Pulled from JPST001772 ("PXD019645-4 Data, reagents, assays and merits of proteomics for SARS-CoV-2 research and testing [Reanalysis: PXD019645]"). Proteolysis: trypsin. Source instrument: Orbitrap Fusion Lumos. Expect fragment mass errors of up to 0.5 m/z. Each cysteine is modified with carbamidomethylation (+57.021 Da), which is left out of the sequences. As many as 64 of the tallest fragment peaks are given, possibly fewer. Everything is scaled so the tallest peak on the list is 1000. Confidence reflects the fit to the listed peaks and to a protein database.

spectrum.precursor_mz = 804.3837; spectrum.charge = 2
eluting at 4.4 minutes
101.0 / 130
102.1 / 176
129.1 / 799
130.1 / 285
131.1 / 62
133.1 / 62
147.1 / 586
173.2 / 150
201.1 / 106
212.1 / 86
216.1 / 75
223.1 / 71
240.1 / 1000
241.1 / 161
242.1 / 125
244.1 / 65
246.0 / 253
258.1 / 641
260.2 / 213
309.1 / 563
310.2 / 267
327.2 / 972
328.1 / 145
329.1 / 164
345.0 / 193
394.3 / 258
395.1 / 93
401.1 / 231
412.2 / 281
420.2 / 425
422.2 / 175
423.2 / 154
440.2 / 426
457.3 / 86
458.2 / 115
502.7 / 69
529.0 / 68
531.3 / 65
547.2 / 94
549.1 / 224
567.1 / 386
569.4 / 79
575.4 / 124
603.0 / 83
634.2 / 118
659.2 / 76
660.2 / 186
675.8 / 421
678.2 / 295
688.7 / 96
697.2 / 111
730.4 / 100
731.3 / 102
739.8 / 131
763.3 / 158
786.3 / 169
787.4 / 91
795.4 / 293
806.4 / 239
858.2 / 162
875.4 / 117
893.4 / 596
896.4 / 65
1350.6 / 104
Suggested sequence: EQSLQESKEECIK, firm
Theoretical neutral mass: 1606.7509 Da; Backbone bonds with an ion: 11 of 12; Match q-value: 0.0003; Neutral mass: 1606.753 Da; Stretches of unproven order: Q5-E6
Annotation: 102.1 a1, 129.1 y1-H2O, 147.1 y1, 240.1 b2-H2O, 258.1 b2, 260.2 y2, 327.2 b3-H2O, 345.0 b3, 420.2 y3, 440.2 b4-H2O, 458.2 b4, 502.7 y8-H2O^2, 531.3 y4-H2O, 549.1 y4, 569.4 b5-NH3, 660.2 y5-H2O, 675.8 y11^2, 678.2 y5, 697.2 b6-H2O, 739.8 y12^2, 795.4 prec-H2O^2, 806.4 y6, 875.4 y7-H2O, 893.4 y7, 1350.6 y11